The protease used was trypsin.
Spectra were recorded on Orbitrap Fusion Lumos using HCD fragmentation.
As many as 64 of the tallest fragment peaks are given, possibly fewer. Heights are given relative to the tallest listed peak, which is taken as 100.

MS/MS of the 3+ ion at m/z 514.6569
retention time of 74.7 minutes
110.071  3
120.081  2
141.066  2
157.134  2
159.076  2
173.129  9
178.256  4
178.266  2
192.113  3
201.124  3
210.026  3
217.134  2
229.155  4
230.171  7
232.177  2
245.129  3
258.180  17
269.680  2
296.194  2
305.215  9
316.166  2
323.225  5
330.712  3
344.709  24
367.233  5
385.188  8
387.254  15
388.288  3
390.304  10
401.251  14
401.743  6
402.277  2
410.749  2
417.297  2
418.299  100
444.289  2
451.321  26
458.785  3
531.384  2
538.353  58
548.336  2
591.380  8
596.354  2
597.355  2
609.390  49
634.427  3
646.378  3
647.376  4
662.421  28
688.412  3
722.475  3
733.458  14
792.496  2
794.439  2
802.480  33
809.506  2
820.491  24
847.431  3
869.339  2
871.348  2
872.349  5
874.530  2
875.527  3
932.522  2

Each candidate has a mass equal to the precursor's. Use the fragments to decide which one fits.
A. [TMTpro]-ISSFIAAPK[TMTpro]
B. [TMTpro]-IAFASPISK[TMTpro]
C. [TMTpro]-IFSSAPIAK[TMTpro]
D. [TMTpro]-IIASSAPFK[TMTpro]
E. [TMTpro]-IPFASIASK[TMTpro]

The peptide is [TMTpro]-IPFASIASK[TMTpro] (E). Matching b and y ions: 2 for A, 4 for B, 2 for C, 3 for D and 10 for E.

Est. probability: 99%
Peak identities:
mz,ion
451.32,y(1)+
538.35,y(2)+
269.68,y(2)++
609.39,y(3)+
722.48,y(4)+
809.51,y(5)+
418.30,b(1)+
662.42,b(3)+
733.46,b(4)+
820.49,b(5)+
591.38,y(3)-H2O+
296.19,y(3)-H2O++
802.48,b(5)-H2O+
390.30,a(1)+
634.43,a(3)+
792.50,a(5)+
141.07,internal AS-H2O
159.08,internal AS
173.13,internal SI-CO
201.12,internal SI
217.13,internal PF-CO
245.13,internal PF
316.17,internal PFA
120.08,F immonium
305.22,tag ion